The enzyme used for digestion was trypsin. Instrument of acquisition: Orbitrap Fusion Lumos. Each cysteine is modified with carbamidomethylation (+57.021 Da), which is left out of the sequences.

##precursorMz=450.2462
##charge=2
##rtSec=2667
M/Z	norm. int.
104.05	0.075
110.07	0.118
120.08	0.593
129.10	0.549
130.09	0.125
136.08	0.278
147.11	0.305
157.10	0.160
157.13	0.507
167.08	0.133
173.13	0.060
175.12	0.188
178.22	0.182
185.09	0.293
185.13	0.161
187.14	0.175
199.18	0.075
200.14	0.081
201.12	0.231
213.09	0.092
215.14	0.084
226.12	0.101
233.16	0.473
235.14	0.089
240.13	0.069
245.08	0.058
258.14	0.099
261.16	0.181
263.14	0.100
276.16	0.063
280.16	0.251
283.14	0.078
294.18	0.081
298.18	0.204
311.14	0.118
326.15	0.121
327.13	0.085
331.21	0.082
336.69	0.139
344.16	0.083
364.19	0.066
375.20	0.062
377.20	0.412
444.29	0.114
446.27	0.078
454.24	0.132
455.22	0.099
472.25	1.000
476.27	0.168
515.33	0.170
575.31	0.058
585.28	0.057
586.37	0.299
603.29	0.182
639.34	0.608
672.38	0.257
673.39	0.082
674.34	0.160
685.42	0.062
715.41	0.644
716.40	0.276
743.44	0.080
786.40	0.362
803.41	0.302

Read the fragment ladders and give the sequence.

The precursor appears at m/z 450.2462 with charge 2+; its neutral mass is 898.478 Da.

y fragments, read from the C-terminus, starting with one water and one proton (19.018):
y1 147.11: +128.09 = K
y2 276.16: +129.05 = E
y3 377.20: +101.04 = T
y4 476.27: +99.07 = V
y5 639.34: +163.07 = Y
y6 786.40: +147.06 = F
MH+ minus the last y ion: 113.09 = L/I

Assigned peptide IFYVTEK, theoretical mass 898.480 Da. The ladders do not distinguish L from I.

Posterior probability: 99%
Matched peaks:
  147.11 y1
  276.16 y2
  377.20 y3
  476.27 y4
  639.34 y5
  786.40 y6
  261.16 b2
  129.10 y1-H2O
  130.09 y1-NH3
  258.14 y2-H2O
  233.16 a2
  364.19 YVT internal
  120.08 imm F
  136.08 imm Y